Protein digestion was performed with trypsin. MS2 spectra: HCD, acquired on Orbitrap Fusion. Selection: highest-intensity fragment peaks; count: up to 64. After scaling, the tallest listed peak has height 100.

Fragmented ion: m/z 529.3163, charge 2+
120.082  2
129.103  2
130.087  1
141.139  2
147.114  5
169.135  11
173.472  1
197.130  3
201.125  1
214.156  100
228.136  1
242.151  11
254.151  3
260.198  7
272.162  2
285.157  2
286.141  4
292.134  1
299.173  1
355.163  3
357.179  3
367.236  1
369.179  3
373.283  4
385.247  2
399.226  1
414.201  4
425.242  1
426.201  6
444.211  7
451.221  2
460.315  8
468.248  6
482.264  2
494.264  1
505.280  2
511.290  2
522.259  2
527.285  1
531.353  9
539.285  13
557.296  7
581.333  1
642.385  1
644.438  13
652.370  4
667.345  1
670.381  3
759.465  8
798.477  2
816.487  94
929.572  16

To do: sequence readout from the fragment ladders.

In neutral form, the 2+ precursor at m/z 529.3163 has a mass of 1056.618 Da.

y ladder from the C-terminus, baseline water + proton = 19.018:
y1 147.114: +128.096 = K
y2 260.198: +113.084 = L/I
y3 373.283: +113.085 = L/I
y4 460.315: +87.032 = S
y5 531.353: +71.038 = A
y6 644.438: +113.085 = L/I
y7 759.465: +115.027 = D
y8 816.487: +57.022 = G
y9 929.572: +113.085 = L/I
Subtract the last y ion from the whole peptide (MH+): 128.05 = A with the terminal +57.02

For the b series, read from the N-terminus and start from a proton (1.007):
b2 242.151: +241.144 = a gap (could be L/I + Q, in either order)
b3 299.173: +57.022 = G
b4 414.201: +115.028 = D
b5 527.285: +113.084 = L/I

The matched sequence, [Carbamidomethyl]-ALGDIASIIK, has a theoretical mass of 1056.618 Da. The masses do not tell L from I, so that choice is not read from the ladders.

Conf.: 85%
Marked peaks:
129.103 y1-H2O
130.087 y1-NH3
147.114 y1
201.125 internal SI
214.156 a2
242.151 b2
254.151 internal IAS-H2O
260.198 y2
272.162 internal IAS
286.141 internal LGD
299.173 b3
357.179 internal GDIA
373.283 y3
385.247 internal IASI
399.226 internal LGDI
414.201 b4
460.315 y4
527.285 b5
531.353 y5
644.438 y6
667.345 b7-H2O
759.465 y7
798.477 y8-H2O
816.487 y8
929.572 y9